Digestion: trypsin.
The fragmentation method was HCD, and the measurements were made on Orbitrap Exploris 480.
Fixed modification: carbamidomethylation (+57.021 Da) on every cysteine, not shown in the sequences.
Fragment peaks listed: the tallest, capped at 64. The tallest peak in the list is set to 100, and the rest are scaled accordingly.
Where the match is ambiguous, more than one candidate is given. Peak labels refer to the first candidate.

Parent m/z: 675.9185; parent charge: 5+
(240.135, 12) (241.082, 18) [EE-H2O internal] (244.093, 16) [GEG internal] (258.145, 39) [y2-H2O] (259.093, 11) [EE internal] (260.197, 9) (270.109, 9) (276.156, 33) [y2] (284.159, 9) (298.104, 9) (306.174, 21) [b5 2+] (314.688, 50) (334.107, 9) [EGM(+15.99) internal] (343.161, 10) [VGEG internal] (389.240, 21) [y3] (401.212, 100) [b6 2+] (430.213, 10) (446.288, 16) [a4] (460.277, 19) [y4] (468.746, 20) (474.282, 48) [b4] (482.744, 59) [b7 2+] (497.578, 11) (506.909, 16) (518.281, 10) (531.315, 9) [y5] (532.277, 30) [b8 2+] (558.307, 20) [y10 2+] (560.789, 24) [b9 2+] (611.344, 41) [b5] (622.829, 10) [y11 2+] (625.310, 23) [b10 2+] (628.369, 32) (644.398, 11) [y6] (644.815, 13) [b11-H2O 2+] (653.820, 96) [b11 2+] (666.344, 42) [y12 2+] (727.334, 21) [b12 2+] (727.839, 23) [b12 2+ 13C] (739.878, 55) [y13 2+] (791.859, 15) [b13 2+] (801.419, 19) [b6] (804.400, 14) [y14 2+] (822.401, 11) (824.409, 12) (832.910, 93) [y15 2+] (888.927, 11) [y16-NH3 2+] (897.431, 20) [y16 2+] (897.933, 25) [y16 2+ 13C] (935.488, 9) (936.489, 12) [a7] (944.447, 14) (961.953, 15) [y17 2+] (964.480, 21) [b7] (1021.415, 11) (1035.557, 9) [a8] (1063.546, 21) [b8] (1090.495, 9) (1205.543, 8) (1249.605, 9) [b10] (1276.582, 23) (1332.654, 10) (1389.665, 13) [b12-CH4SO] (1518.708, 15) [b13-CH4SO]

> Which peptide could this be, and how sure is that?
RAFVHW(+3.99)YVGEGM(+15.99)EEGEFSEAREDLAALEK - 90%